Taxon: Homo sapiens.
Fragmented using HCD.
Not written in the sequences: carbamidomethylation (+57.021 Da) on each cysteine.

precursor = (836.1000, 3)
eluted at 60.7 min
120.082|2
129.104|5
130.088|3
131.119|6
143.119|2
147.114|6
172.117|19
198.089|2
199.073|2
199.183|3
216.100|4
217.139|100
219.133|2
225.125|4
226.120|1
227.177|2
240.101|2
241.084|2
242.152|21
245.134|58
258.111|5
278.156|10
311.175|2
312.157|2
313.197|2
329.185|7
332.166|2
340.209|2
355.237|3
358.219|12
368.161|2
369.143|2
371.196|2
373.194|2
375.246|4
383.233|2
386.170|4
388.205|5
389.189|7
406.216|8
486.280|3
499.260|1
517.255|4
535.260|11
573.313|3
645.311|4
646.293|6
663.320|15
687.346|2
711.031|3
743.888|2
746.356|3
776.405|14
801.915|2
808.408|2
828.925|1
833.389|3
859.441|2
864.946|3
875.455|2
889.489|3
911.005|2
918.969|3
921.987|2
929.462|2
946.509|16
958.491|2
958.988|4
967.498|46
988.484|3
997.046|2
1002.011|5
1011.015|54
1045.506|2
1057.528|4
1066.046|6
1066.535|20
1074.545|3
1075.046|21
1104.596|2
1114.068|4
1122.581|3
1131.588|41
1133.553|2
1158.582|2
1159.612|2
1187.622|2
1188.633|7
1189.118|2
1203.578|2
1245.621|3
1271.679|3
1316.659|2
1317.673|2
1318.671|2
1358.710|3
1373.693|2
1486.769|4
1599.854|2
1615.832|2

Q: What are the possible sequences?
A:
1. MILQSPSFREELEGLIQEQMK	99%

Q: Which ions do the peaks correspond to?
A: imm F = 120.08, y1-H2O = 129.10, y1-NH3 = 130.09, y1 = 147.11, QS-H2O internal = 198.09, IL-CO internal = 199.18, QS internal = 216.10, a2 = 217.14, IL internal = 227.18, QE-H2O internal = 240.10, LQ internal = 242.15, b2 = 245.13, QE internal = 258.11, y2 = 278.16, LQS-H2O internal = 311.18, LQS internal = 329.19, y5^2 = 332.17, b3-H2O = 340.21, ILQ internal = 355.24, b3 = 358.22, QEQ-H2O internal = 368.16, IQE internal = 371.20, QEQ internal = 386.17, y3-H2O = 388.21, y3-NH3 = 389.19, y3 = 406.22, b4 = 486.28, y4-H2O = 517.26, y4 = 535.26, b5 = 573.31, y5-H2O = 645.31, y5-NH3 = 646.29, y5 = 663.32, PSFREE internal = 746.36, y6 = 776.41, y13^2 = 801.92, y14^2 = 875.46, y7 = 889.49, y15^2 = 918.97, y8 = 946.51, y16-H2O^2 = 958.49, y16-NH3^2 = 958.99, y16^2 = 967.50, y17-H2O^2 = 1002.01, y17^2 = 1011.02, y18-H2O^2 = 1066.05, y18-NH3^2 = 1066.54, y18^2 = 1075.05, y19-H2O^2 = 1122.58, y19^2 = 1131.59, y10 = 1188.63, b11 = 1318.67

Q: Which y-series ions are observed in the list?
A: y1, y2, y3, y4, y5, y6, y7, y8, y10, y13, y14, y15, y16, y17, y18 and y19.